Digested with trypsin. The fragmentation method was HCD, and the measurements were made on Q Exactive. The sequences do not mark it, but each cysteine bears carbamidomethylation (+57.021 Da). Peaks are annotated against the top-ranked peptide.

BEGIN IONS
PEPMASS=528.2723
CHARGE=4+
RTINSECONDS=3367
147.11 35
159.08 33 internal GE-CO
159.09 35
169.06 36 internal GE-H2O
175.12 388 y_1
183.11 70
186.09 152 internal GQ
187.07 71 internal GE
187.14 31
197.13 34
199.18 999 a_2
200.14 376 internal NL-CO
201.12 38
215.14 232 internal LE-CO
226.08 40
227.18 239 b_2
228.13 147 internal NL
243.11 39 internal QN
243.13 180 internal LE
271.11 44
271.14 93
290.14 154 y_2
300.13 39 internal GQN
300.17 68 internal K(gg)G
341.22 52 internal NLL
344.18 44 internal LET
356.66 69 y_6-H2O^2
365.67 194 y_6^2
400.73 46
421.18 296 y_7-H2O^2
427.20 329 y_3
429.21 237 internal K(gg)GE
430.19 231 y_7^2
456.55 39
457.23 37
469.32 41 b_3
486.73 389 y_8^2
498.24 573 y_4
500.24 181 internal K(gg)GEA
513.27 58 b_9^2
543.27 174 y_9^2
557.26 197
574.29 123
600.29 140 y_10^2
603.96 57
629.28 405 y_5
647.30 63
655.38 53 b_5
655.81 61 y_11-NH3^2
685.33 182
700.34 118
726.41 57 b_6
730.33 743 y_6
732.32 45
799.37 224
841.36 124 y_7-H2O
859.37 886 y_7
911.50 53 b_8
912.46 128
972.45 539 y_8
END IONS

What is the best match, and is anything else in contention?
1) LIK(gg)GEAGQNLLETMAHDR	confident

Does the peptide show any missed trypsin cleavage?
None were missed.

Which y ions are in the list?
y1, y2, y3, y4, y5, y6, y7, y8, y9 and y10.

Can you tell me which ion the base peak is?
m/z 199.18, ion a_2, the first 2 residues (LI), charge 1+, minus CO.

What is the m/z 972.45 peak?
Assignment for m/z 972.45: y_8, i.e. the last 8 residues (LETMAHDR), charge 1+.